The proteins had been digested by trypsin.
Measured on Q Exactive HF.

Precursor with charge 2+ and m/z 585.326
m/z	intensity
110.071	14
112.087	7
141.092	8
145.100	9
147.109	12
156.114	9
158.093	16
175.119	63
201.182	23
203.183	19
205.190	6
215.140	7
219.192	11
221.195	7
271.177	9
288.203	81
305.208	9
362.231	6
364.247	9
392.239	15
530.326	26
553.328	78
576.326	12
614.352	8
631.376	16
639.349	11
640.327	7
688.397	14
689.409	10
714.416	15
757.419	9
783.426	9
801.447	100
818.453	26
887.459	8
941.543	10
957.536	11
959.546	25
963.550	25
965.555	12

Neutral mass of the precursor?
The m/z less the proton mass (1.00728), all multiplied by 2, is 1168.637 Da.

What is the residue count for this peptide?
Number of residues: 7.

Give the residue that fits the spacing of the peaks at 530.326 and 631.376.
The residue matching the gap of 101.050 is threonine (T), residue mass 101.048.

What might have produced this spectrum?
[iTRAQ8plex]-SM[Oxidation]TLEIR (99%)

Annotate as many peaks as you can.
112.087: Imm-R-NH3, 158.093: y1-NH3, 175.119: y1, 271.177: y2-NH3, 288.203: y2, 364.247: a1, 392.239: b1, 530.326: y4, 553.328: parent-CH4SO²⁺, 576.326: parent-H2O²⁺, 614.352: y5-NH3, 631.376: y5, 640.327: b3, 689.409: b4-CH4SO, 714.416: y6-CH4SO, 818.453: b5-CH4SO

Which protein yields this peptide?
Succinate dehydrogenase [ubiquinone] flavoprotein subunit, mitochondrial (SDHA, A0A452F2G7), residues 347 to 353.

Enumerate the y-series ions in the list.
y1, y2, y4 and y5.

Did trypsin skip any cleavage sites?
No missed sites.